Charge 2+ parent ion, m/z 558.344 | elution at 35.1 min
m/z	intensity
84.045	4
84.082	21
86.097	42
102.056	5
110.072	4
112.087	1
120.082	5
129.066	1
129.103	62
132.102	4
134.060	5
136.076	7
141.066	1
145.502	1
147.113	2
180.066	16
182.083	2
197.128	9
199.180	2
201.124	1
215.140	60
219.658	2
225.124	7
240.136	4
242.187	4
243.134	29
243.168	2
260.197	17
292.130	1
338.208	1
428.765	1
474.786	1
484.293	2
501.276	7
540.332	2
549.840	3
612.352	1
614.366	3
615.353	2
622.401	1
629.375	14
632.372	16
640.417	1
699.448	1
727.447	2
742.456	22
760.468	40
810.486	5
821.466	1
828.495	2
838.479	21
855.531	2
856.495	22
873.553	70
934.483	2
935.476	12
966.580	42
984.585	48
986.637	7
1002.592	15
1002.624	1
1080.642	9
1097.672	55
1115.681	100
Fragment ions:
132.102,y1
260.197,y2
632.372,y5
760.468,y6
873.553,y7
986.637,y8
243.134,b2
640.417,b5
727.447,b6
856.495,b7
984.585,b8
242.187,y2-H2O
243.168,y2-NH3
614.366,y5-H2O
615.353,y5-NH3
742.456,y6-H2O
428.765,y7-NH3^2
225.124,b2-H2O
338.208,b3-H2O
622.401,b5-H2O
838.479,b7-H2O
966.580,b8-H2O
102.056,a1
215.140,a2
699.448,a6
828.495,a7
1115.681,precursor
501.276,int. KRSE
84.045,imm E-H2O
84.082,imm K-NH3
86.097,imm L/I
112.087,imm R-NH3
Match: ELLKRSEKL [99%]
Mods: none; Backbone bonds with an ion: 8 of 8; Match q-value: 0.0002; Protein match: Claspin (CLSPN, Q9HAW4); Species: Homo sapiens; Measured neutral mass: 1114.673 Da

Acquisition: Derived from Homo sapiens. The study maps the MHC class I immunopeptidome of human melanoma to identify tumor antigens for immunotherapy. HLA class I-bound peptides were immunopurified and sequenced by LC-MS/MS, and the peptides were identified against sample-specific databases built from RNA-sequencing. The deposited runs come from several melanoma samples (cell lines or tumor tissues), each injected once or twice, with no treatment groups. Recorded for this sample: extract: MHC class I immunoprecipitated peptides. Note that the peptides were measured with no protease digestion. Instrument: orbitrap.